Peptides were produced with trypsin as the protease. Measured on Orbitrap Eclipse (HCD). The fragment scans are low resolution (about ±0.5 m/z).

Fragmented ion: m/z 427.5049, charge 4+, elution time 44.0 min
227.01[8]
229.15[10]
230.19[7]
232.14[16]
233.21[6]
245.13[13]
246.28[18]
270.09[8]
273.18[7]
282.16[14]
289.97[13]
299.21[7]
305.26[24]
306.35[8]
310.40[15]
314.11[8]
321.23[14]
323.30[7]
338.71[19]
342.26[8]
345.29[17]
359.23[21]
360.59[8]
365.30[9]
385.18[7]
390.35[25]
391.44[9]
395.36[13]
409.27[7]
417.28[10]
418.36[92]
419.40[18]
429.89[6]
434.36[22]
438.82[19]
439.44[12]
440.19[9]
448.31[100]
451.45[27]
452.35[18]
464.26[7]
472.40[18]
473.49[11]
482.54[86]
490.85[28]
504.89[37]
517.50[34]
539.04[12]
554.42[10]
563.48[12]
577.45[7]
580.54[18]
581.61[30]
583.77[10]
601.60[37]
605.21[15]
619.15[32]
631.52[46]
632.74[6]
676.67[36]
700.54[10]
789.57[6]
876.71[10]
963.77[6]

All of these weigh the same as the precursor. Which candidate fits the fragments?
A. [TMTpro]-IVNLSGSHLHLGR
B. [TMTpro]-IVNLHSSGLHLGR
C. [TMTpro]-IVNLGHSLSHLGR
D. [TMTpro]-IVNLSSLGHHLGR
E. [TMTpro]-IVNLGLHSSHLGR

It is D, [TMTpro]-IVNLSSLGHHLGR. Matched b and y ions stand at 12 for A, 9 for B, 10 for C, 17 for D and 9 for E.

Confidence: very high
Identified fragments: 232.14 is y2, 345.29 is y3, 619.15 is y5, 310.40 is y5++, 676.67 is y6, 338.71 is y6++, 789.57 is y7, 395.36 is y7++, 876.71 is y8, 438.82 is y8++, 963.77 is y9, 539.04 is y10++, 418.36 is b1, 517.50 is b2, 631.52 is b3, 464.26 is y4-H2O, 429.89 is y8-H2O++, 390.35 is a1, 482.54 is y9++ or y4, 419.40 is b1 M+1